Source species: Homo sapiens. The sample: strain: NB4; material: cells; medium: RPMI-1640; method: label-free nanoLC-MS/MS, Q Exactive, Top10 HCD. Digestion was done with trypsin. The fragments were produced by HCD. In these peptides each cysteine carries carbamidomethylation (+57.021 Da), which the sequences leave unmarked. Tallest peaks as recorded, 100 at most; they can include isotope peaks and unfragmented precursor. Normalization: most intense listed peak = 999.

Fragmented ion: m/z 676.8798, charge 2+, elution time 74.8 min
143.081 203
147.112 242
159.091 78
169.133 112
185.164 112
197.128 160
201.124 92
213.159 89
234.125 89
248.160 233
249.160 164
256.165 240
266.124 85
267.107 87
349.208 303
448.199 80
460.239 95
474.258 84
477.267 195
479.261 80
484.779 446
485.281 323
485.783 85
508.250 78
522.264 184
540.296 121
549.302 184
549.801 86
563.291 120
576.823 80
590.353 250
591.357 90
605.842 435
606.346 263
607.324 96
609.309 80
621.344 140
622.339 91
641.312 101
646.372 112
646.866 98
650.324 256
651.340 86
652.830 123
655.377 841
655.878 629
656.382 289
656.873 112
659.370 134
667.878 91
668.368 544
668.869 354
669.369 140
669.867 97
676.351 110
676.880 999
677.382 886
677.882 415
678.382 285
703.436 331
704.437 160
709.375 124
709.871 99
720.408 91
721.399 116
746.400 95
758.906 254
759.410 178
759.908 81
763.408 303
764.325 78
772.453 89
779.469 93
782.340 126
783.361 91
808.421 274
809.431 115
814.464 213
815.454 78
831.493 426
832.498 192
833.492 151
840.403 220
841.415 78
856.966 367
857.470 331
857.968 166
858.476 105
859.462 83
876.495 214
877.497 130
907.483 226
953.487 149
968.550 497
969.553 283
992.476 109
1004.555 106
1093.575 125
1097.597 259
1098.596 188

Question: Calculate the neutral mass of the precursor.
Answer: Subtract 1.00728 from the m/z and multiply the result by 2: 1351.745 Da.

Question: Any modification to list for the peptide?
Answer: Yes, the peptide bears carbamylation on the N-terminus.

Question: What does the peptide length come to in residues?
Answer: Number of residues: 11.

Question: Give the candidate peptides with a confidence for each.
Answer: [+43.0058]-VLEHQLLQTTK [99%]

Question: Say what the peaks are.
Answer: 147.112 is y1 | 248.160 is y2 | 349.208 is y3 | 477.267 is y4 | 590.353 is y5 | 703.436 is y6 | 831.493 is y7 | 968.550 is y8 | 484.779 is y8^2 | 1097.597 is y9 | 549.302 is y9^2 | 605.842 is y10^2 | 143.081 is b1 | 256.165 is b2 | 522.264 is b4 | 650.324 is b5 | 763.408 is b6 | 876.495 is b7 | 1004.555 is b8 | 460.239 is y4-17 | 814.464 is y7-17 | 540.296 is y9-18^2 | 859.462 is b7-17 | 667.878 is prec-18^2 | 668.368 is prec-17^2 | 676.880 is prec^2 | 266.124 is internal HQ | 267.107 is internal EH | 508.250 is internal LEHQ | 485.281 is y8^2 isotope | 485.783 is y8^2 2nd isotope | 549.801 is y9^2 isotope | 591.357 is y5 isotope | 606.346 is y10^2 isotope | 668.869 is prec-17^2 isotope | 669.369 is prec-17^2 2nd isotope | 669.867 is prec-17^2 3rd isotope | 677.382 is prec^2 isotope | 677.882 is prec^2 2nd isotope | 678.382 is prec^2 3rd isotope | 704.437 is y6 isotope | 832.498 is y7 isotope | 877.497 is b7 isotope | 969.553 is y8 isotope | 1098.596 is y9 isotope

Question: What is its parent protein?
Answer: Thioredoxin domain-containing protein 9 (TXNDC9, O14530), residues 13 to 23.

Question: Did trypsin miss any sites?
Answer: No missed sites.

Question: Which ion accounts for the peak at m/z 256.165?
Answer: It is b2 at m/z 256.165: the first 2 residues (VL), charge 1+.